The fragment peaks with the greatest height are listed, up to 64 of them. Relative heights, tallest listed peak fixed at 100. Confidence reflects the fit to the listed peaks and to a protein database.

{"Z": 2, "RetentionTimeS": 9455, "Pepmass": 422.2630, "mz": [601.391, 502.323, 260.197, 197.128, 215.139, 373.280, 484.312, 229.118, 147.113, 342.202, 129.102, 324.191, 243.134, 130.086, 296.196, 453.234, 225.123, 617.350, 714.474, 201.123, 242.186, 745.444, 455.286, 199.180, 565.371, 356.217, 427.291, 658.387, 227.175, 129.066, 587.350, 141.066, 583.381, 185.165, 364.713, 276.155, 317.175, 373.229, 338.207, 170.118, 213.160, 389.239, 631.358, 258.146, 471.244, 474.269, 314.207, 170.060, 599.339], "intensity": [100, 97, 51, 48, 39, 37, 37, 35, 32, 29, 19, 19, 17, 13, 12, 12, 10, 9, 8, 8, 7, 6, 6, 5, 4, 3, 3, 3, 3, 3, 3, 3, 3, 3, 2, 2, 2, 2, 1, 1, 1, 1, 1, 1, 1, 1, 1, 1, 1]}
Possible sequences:
1. ELVEILK 0.99
Elemental formula: C39H70N8O12
Error: +0.2 ppm
Matched intensity: 84%
Bond coverage: 6 of 6
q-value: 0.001
Source protein: DNA-binding protein (APY09_04275, A0A0V8S024)
Location: 32-38
Organism: Schaalia odontolytica
Precursor neutral mass: 842.511 Da
Order taken from the database: none
Fragment matches: {"y1": 147.113, "y2": 260.197, "y3": 373.280, "y4": 502.323, "y5": 601.391, "y6": 714.474, "b2": 243.134, "b3": 342.202, "b4": 471.244, "y1-H2O": 129.102, "y1-NH3": 130.086, "y2-H2O": 242.186, "y4-H2O": 484.312, "y5-H2O": 583.381, "b2-H2O": 225.123, "b3-H2O": 324.191, "b4-H2O": 453.234, "a2": 215.139, "a3": 314.207, "int LV-CO": 185.165, "int IL-CO": 199.180, "int VE-CO": 201.123, "int LV": 213.160, "int IL": 227.175, "int VE": 229.118, "int EIL-H2O": 338.207, "int EIL": 356.217, "int LVEI": 455.286}

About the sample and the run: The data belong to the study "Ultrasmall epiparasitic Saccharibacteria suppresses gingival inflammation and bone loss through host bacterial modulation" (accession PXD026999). Sample species: Schaalia odontolytica. The sample: material: cell wall; medium: brain heart infusion (BHI) broth; time: 24 h growth; extract: mutanolysin-released cell wall proteins. Protein cleavage by trypsin. Mass spectrometer used: Orbitrap Fusion.